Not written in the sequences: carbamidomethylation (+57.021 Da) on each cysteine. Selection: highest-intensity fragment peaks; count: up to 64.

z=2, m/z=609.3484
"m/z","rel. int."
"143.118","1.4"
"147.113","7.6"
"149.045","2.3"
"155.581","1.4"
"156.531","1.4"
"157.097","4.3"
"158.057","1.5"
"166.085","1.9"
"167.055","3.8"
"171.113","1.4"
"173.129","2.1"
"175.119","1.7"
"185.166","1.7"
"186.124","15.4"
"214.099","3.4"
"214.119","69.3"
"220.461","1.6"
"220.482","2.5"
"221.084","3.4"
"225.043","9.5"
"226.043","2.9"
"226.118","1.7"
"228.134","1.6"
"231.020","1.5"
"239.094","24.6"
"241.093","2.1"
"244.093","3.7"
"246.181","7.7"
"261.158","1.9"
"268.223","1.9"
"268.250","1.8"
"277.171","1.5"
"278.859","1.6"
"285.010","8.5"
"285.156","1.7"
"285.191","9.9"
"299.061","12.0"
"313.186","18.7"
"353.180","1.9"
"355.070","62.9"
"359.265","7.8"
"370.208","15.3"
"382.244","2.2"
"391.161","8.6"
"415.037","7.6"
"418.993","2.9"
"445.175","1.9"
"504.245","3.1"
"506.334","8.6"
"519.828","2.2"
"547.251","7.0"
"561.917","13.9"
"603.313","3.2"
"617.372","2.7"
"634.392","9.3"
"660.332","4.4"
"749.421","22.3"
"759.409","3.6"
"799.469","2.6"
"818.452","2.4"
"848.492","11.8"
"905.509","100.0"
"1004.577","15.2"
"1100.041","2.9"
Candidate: [Carbamyl]-GLVGVDQFLVK
Confidence in the match: 0.99
Mods: carbamylation on the N-terminus; Theoretical neutral mass: 1216.6816 Da; Error: +0.6 ppm; Cleavages seen: 9 of 10; From protein: Elongation factor 2 (EEF2, P13639); Location: 471-481; Protein's organism: Homo sapiens; Observed mass: 1216.682 Da; Stretches of unproven order: G1-L2
Identified fragments: 147.113 is y1 | 157.097 is VG internal | 186.124 is a2 | 214.119 is b2 | 244.093 is DQ internal | 246.181 is y2 | 261.158 is FL internal | 285.191 is a3 | 313.186 is b3 | 359.265 is y3 | 370.208 is b4 | 391.161 is DQF internal | 504.245 is DQFL internal | 506.334 is y4 | 617.372 is y5-NH3 | 634.392 is y5 | 749.421 is y6 | 848.492 is y7 | 905.509 is y8 | 1004.577 is y9

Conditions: The sample originates from Homo sapiens. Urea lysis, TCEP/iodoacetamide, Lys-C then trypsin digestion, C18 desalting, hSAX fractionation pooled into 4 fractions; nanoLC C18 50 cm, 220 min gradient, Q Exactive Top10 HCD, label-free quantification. Recorded for this sample: strain: NB4; material: cells; medium: RPMI-1640; method: label-free nanoLC-MS/MS, Q Exactive, Top10 HCD. Precursors were fragmented using HCD.